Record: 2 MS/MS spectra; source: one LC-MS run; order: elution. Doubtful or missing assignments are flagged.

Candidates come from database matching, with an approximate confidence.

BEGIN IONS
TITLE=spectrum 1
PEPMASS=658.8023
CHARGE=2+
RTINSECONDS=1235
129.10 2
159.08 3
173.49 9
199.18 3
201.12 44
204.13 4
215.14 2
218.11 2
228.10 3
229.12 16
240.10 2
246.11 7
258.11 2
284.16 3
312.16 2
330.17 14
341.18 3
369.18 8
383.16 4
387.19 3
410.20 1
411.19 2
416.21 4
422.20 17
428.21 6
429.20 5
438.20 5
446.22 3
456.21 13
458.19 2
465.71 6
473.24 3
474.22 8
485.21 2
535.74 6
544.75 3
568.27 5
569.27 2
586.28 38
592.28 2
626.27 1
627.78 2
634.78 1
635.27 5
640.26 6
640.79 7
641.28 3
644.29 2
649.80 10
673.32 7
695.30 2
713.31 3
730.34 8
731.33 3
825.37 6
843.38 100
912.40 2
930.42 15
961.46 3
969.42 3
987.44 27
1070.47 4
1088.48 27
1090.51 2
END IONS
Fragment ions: none made
First choice: unknown

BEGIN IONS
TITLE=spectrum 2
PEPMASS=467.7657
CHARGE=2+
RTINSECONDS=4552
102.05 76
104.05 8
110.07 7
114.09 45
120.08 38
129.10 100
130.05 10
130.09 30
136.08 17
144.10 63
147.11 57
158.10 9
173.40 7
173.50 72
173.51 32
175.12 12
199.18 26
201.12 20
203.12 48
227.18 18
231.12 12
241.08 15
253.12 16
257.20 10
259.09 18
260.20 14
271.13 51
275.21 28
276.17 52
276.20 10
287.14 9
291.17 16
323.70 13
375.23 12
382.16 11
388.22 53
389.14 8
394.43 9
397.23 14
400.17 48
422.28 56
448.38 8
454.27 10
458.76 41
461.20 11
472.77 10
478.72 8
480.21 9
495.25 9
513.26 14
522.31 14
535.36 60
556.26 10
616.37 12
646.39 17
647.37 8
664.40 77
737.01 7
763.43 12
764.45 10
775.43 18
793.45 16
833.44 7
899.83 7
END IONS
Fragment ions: none made
First choice: no reliable match

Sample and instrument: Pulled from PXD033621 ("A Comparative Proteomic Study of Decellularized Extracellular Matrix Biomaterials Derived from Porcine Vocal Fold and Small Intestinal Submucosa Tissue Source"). The sample is from Sus scrofa. The sample: material: vocal fold; treatment: decellularized. The protease used was trypsin. Instrument used: Orbitrap Fusion.